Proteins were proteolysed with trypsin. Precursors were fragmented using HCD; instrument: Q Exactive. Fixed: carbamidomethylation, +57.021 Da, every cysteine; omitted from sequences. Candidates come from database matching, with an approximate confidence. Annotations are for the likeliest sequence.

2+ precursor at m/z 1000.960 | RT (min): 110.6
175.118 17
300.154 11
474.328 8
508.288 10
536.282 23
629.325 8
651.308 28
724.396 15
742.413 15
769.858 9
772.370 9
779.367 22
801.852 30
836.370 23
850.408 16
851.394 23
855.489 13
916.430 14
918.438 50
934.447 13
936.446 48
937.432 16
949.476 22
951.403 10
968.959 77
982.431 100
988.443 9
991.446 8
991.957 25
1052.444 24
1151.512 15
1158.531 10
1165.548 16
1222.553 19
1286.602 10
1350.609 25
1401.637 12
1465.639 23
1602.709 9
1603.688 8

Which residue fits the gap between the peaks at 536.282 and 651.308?
Taking the difference yields 115.026, in agreement with aspartate (D), residue mass 115.027.

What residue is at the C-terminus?
Arginine (R)

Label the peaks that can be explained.
y1 at 175.118, y6 at 836.370, y7 at 951.403, y8 at 1052.444, y9 at 1151.512, y10 at 1222.553, y12 at 1350.609, y13 at 1465.639, y14 at 1602.709, y14++ at 801.852, y15++ at 851.394, b3 at 300.154, b5 at 536.282, b6 at 651.308, b8 at 779.367, b9 at 850.408, b10 at 949.476, b12 at 1165.548, y6-CH4SO at 772.370, y8-CH4SO at 988.443, y13-CH4SO at 1401.637, a5 at 508.288, precursor-CH4SO++ at 968.959, precursor-H2O++ at 991.957

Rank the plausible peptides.
IGEVHDGAAVTDWM[Oxidation]AQER [near certain, 99%]